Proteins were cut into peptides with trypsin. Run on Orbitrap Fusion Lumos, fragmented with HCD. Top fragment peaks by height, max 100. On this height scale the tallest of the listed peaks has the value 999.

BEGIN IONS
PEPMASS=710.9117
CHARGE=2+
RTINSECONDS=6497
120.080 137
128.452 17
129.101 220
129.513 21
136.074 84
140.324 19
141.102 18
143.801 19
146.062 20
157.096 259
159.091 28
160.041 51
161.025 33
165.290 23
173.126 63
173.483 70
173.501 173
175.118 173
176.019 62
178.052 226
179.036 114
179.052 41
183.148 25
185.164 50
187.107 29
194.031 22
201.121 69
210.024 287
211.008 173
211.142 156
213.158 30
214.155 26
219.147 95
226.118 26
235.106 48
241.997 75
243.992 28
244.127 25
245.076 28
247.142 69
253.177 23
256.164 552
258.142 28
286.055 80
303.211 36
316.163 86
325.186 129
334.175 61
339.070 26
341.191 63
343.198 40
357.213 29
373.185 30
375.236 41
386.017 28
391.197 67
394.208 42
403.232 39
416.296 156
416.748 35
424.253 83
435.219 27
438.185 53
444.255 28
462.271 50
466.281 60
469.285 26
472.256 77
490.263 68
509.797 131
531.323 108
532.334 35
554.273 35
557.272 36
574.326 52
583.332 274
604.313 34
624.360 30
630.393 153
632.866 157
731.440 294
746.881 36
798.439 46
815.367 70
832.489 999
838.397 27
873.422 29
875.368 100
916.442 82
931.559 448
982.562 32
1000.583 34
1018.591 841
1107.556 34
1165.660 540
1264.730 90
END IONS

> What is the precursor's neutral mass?
M = (m/z − 1.00728) × 2 = 1419.809 Da.

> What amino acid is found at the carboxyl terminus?
Residue: arginine (R).

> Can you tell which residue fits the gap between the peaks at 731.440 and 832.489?
The spacing comes out at 101.049. That corresponds to threonine (T), residue mass 101.048.

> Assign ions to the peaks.
y1 (175.12), y2 (303.21), y3 (416.30), y4 (531.32), y5 (630.39), y6 (731.44), y7 (832.49), y7^2 (416.75), y8 (931.56), y8^2 (466.28), y9 (1018.59), y9^2 (509.80), y10 (1165.66), y10^2 (583.33), y11 (1264.73), y11^2 (632.87), b2 (157.10), b3 (256.16), b4 (403.23), b5 (490.26), y6-H2O^2 (357.21), y9-H2O (1000.58), y10-H2O^2 (574.33), y11-NH3^2 (624.36), b5-H2O (472.26), a2 (129.10), a4 (375.24), a5 (462.27), VT-CO internal (173.13), SV internal (187.11), VT internal (201.12), VF-CO internal (219.15), FS internal (235.11), VF internal (247.14), VFS-H2O internal (316.16), VFS internal (334.18), imm(F) (120.08)

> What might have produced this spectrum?
GVVFSVTTVDLKR
Probability correct: 99%

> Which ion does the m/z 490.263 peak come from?
The peak at m/z 490.263 belongs to b5, i.e. the first 5 residues (GVVFS), charge 1+.

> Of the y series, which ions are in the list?
y1, y2, y3, y4, y5, y6, y7, y8, y9, y10 and y11.